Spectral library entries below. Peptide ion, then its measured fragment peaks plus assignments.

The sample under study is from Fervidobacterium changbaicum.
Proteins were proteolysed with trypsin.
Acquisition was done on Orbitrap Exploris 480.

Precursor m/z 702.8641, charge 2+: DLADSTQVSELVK
(120.081 1186)
(129.102 1361) [y1-H2O]
(130.086 449) [y1-NH3]
(133.043 381)
(136.076 823)
(141.065 439)
(147.113 1207) [y1]
(159.091 280)
(161.093 276)
(175.071 665)
(175.119 557)
(183.113 319)
(183.150 2396)
(193.082 543)
(197.127 422)
(201.123 9999) [a2]
(211.144 1837)
(221.095 266)
(226.552 4763)
(228.135 305) [internal QV]
(229.119 4736) [b2]
(229.154 1457) [y2-NH3]
(230.118 608)
(242.083 312)
(242.149 676)
(243.136 316) [internal EL]
(246.183 544) [y2]
(257.125 362)
(274.190 346)
(276.102 410)
(298.178 699)
(299.173 547)
(300.157 882) [b3]
(327.161 285)
(330.172 318)
(359.267 461) [y3]
(370.208 1075)
(388.218 259)
(398.201 337)
(403.218 1393)
(415.182 446) [b4]
(441.239 412)
(455.295 549)
(485.689 320)
(512.273 319)
(531.269 870)
(575.339 1677) [y5]
(589.349 1411)
(674.431 4853)
(785.434 370) [y7-NH3]
(802.461 939) [y7]
(803.477 460)
(834.391 310)
(903.519 1172) [y8]
(904.534 312)
(990.549 1410) [y9]
(1105.568 2286) [y10]
(1176.601 1693) [y11]
Match confidence: 0.99

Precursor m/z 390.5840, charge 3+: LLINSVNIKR
(120.081 5883)
(129.066 182)
(129.102 784)
(133.043 178)
(136.076 507)
(141.102 159)
(143.118 133)
(147.112 371)
(149.023 9999)
(157.061 155)
(158.093 195) [y1-NH3]
(159.093 190)
(159.113 465)
(167.034 2306)
(169.133 1942)
(174.087 465)
(175.119 2162) [y1]
(183.112 564)
(187.109 238)
(191.117 1478)
(199.180 6166) [a2]
(200.102 128)
(200.139 477) [y3-NH3^2+]
(202.082 550)
(211.107 374)
(215.137 124)
(217.137 1678)
(219.112 475)
(226.539 1053)
(226.571 644)
(227.175 1784) [b2]
(228.134 932)
(245.131 193)
(260.197 289)
(265.675 160) [y4^2+]
(271.178 211)
(283.139 199) [internal NSV-H2O]
(286.187 247) [y2-NH3]
(288.202 1899)
(297.156 322) [internal INS-H2O]
(301.149 396) [internal NSV]
(303.213 399) [y2]
(315.165 342) [internal INS]
(315.210 369) [y5^2+]
(341.216 143) [internal LIN]
(358.724 572) [y6^2+]
(363.714 230)
(369.215 184)
(375.232 404)
(384.916 129)
(398.231 148)
(404.229 176)
(406.741 369) [y7-H2O^2+]
(407.232 810) [y7-NH3^2+]
(415.746 1922) [y7^2+]
(416.300 323) [y3]
(454.767 147)
(463.774 299) [y8-NH3^2+]
(472.289 694) [y8^2+]
(476.271 139)
(513.314 384) [y4-NH3]
(521.268 175)
(528.282 146)
(528.827 186) [y9^2+]
(530.339 2187) [y4]
(530.433 152)
(532.341 167)
(538.298 3000)
(559.315 758)
(560.322 1728)
(612.361 148)
(629.408 1278) [y5]
(630.391 411)
(631.357 1351)
(669.338 1766)
(716.440 3191) [y6]
(812.470 147) [y7-H2O]
(813.451 668) [y7-NH3]
(830.280 215)
(830.482 4404) [y7]
(841.455 496)
(916.470 146)
(943.568 149) [y8]
Match confidence: 0.99